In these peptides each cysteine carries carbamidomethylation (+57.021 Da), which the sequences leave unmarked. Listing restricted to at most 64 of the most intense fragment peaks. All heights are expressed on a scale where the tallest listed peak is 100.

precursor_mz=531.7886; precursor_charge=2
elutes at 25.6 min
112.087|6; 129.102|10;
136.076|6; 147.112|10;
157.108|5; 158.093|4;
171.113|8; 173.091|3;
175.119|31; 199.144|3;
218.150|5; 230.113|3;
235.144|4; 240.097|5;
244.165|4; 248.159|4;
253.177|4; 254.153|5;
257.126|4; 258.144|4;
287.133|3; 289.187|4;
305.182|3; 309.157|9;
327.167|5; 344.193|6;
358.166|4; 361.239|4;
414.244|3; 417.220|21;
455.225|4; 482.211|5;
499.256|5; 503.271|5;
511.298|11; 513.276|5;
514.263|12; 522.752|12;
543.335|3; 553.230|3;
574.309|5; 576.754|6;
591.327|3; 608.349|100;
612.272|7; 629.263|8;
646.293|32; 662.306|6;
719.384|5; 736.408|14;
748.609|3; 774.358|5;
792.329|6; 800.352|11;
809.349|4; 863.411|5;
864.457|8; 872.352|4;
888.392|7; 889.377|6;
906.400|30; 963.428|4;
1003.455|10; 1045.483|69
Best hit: TPQQFKASR
Confidence: 0.98
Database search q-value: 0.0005; Observed mass: 1061.563 Da; Stretches of unproven order: T1-P2, F5-S8
Annotation:
112.09	imm. R-NH3
157.11	y1-H2O
158.09	y1-NH3
171.11	a2
175.12	y1
309.16	b3-H2O
327.17	b3
455.23	b4
591.33	y5-NH3
608.35	y5
719.38	y6-NH3
736.41	y6
864.46	y7
Apparently also in the isolation window: RPNYDQNR/2 at m/z 531.76, with y3 417.22, b5 646.29, y6 809.35, b7 888.39, y7 906.40

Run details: Experimental condition: organism: Cuerna striata; material: spermatostyles (pooled from several males); extract: SDS-PAGE gel slice, in-gel tryptic digest; fraction: gel slice 3. Proteolysis: trypsin. Note that the instrument was Orbitrap Fusion Lumos.